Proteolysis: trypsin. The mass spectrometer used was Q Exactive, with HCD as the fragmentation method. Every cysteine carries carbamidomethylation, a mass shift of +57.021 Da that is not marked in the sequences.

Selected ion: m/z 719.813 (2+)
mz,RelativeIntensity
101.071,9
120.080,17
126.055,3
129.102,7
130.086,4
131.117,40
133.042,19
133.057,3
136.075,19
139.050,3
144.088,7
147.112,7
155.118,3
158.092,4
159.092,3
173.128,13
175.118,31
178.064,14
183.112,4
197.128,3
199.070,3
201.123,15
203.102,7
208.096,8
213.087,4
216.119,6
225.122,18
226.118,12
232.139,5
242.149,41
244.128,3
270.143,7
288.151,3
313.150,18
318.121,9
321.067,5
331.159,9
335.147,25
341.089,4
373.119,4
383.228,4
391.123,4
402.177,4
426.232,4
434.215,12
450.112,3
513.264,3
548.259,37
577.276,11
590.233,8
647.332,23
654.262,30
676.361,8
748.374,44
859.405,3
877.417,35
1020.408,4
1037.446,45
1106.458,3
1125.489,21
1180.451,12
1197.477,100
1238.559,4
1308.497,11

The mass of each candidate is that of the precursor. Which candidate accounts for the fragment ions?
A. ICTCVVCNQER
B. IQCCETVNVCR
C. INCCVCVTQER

Candidate B, IQCCETVNVCR. b and y ions matched: 1 for A, 11 for B and 1 for C.

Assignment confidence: 99%
Fragment assignments: {"y1": 175.12, "y2": 335.15, "y3": 434.22, "y4": 548.26, "y5": 647.33, "y6": 748.37, "y7": 877.42, "y8": 1037.45, "y9": 1197.48, "b2": 242.15, "b3": 402.18, "y1-NH3": 158.09, "y2-NH3": 318.12, "y7-H2O": 859.41, "y9-NH3": 1180.45, "y9-H2O²⁺": 590.23, "y10-NH3": 1308.50, "y10-H2O²⁺": 654.26, "b2-NH3": 225.12, "int TV-CO": 173.13, "int TV-H2O": 183.11, "int TV": 201.12, "int CC": 321.07, "int CCE": 450.11, "immonium Q": 101.07, "immonium C(cam)": 133.04}